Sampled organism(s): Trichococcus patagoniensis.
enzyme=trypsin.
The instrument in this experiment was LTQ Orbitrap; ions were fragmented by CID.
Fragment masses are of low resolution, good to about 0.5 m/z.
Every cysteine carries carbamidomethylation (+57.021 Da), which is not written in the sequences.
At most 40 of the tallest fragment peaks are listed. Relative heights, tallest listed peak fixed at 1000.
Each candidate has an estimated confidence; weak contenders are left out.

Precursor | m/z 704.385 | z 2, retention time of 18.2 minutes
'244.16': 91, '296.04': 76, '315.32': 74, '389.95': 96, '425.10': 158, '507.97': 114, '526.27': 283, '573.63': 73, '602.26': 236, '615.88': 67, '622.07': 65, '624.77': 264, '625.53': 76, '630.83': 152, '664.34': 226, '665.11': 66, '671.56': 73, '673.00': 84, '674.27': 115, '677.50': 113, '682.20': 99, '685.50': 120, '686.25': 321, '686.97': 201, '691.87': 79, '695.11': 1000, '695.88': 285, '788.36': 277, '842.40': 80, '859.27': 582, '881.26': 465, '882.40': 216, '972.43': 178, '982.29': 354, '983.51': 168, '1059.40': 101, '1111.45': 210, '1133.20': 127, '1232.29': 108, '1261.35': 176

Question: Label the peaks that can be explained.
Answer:
y6: 674.27
y7 +N: 788.36
y8 +A: 859.27
y9 +L: 972.43
y10 +S: 1059.40
y11^2 +S: 573.63
y13^2 +GG: 630.83
b12: 1133.20
b13 +K: 1261.35
y8-17: 842.40
y12^2 or b7-18: 602.26
parent-18^2: 695.11

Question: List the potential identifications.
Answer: FGGSSLANGTQLKK, 99%

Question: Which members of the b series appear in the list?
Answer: b12 and b13.